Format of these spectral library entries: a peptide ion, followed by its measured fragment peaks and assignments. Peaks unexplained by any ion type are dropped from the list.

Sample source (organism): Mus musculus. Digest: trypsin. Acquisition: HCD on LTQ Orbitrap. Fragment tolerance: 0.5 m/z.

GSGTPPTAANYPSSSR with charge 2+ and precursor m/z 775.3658
```
{145.12, 3} "b2"
{175.13, 3} "y1"
{184.09, 5} "b3-H2O"
{244.07, 2} "y2-H2O"
{275.08, 2} "a4"
{285.21, 4} "b4-H2O"
{303.18, 7} "b4"
{349.21, 2} "y3"
{382.15, 4} "b5-H2O"
{400.24, 2} "b5"
{533.33, 16} "y5"
{575.79, 8} "y11 2+"
{624.39, 100} "y12 2+"
{669.30, 2} "b8"
{696.34, 7} "y6"
{810.38, 8} "y7"
{811.52, 2} "y7 iso1"
{881.37, 11} "y8"
{952.47, 12} "y9"
{953.53, 4} "y9 iso1"
{1053.44, 8} "y10"
{1150.59, 24} "y11"
{1151.59, 12} "y11 iso1"
{1247.62, 37} "y12"
```
Confidence in the match: confident, 99%

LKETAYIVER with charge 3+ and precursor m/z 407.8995
```
{136.07, 64} "Y immonium"
{157.15, 10} "y1-H2O"
{175.15, 41} "y1"
{286.25, 6} "y2-H2O"
{304.21, 30} "y2"
{403.28, 100} "y3"
{404.22, 16} "y3 iso1"
{516.34, 42} "y4"
{517.31, 12} "y4 iso1"
{543.34, 11} "b5"
{679.36, 12} "y5"
{706.32, 10} "b6"
```
Confidence in the match: confident, 99%